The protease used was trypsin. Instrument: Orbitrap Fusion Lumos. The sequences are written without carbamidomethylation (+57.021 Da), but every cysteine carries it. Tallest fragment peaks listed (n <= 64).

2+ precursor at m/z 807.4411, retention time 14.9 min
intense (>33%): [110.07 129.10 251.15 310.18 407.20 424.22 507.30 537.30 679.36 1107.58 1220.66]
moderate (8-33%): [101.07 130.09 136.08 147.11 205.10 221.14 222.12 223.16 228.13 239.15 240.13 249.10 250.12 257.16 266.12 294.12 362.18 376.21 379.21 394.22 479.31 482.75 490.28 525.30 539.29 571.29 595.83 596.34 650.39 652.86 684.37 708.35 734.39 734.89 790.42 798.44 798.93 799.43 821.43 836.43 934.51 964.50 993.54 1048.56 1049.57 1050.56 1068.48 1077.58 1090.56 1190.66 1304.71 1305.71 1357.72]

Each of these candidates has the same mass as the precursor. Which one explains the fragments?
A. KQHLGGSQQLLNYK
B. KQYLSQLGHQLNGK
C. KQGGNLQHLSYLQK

Select A (KQHLGGSQQLLNYK). The b and y ion matches total 24 for A, 5 for B and 5 for C.

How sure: 0.99
Fragment assignments:
| m/z | ion |
|---|---|
| 101.07 | immonium Q |
| 110.07 | immonium H |
| 129.10 | y1-H2O |
| 130.09 | y1-NH3 |
| 136.08 | immonium Y |
| 147.11 | y1 |
| 223.16 | HL-CO internal |
| 228.13 | LN internal |
| 239.15 | b2-H2O |
| 240.13 | b2-NH3 |
| 251.15 | HL internal |
| 257.16 | b2 |
| 266.12 | QH internal |
| 310.18 | y2 |
| 376.21 | b3-H2O |
| 379.21 | QHL internal |
| 394.22 | b3 |
| 407.20 | y3-NH3 |
| 424.22 | y3 |
| 479.31 | a4 |
| 482.75 | b9++ |
| 490.28 | b4-NH3 |
| 507.30 | b4 |
| 537.30 | y4 |
| 539.29 | b10++ |
| 595.83 | b11++ |
| 596.34 | b11++ isotope |
| 650.39 | y5 |
| 652.86 | b12++ |
| 679.36 | y12++ |
| 734.39 | b13++ |
| 734.89 | y13-NH3++ |
| 798.44 | precursor-H2O++ |
| 798.93 | precursor-NH3++ |
| 799.43 | precursor-NH3++ isotope |
| 836.43 | b8 |
| 964.50 | b9 |
| 993.54 | y8 |
| 1050.56 | y9 |
| 1077.58 | b10 |
| 1090.56 | y10-NH3 |
| 1107.58 | y10 |
| 1190.66 | b11 |
| 1220.66 | y11 |
| 1304.71 | b12 |
| 1305.71 | b12 isotope |
| 1357.72 | y12 |